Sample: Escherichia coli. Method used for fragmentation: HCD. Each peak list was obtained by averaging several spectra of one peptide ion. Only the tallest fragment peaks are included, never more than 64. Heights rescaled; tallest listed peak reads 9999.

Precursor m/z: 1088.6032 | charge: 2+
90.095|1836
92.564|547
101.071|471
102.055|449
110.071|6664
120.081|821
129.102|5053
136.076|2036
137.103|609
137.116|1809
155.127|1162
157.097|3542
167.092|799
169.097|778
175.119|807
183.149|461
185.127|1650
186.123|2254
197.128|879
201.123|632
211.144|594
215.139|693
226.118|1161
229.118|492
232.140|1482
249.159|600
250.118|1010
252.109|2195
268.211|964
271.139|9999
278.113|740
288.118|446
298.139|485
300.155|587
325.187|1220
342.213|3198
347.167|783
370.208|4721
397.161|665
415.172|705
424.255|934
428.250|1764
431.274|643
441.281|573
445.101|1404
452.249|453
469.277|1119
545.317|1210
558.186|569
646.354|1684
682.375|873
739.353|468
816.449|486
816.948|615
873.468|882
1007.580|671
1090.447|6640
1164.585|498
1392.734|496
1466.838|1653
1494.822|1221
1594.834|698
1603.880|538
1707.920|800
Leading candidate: GVNVVLTTGR(+10)PYAGVHNYLK(+8), high, 99%
Modifications: a heavy SILAC label on R10 and a heavy SILAC label on K20; Molecular formula: C86[13C]12H156N22[15N]6O27; Monoisotopic mass: 2175.1919 Da; Matched intensity: 63%; Protein: Sugar phosphatase YidA (yidA, P0A8Y5)
Annotated peaks:
155.127: y1 +K(+8)
268.211: y2 +L
431.274: y3 +Y
545.317: y4 +N
682.375: y5 +H
1594.834: y14
1707.920: y15 +L
157.097: b2 +GV
271.139: b3 +N
370.208: b4 +V
469.277: b5 +V
1007.580: b10
1494.822: b15
816.449: b16++ +H
873.468: b17++ +N
137.116: y1-H2O
452.249: b5-NH3
129.102: a2
342.213: a4
441.281: a5
1466.838: a15
197.128: LT-H2O internal
215.139: LT internal
250.118: NY-CO internal
252.109: HN internal
278.113: NY internal
325.187: TGR(+10) internal
415.172: HNY internal
110.071: H immonium
136.076: Y immonium
816.948: b16++ M+1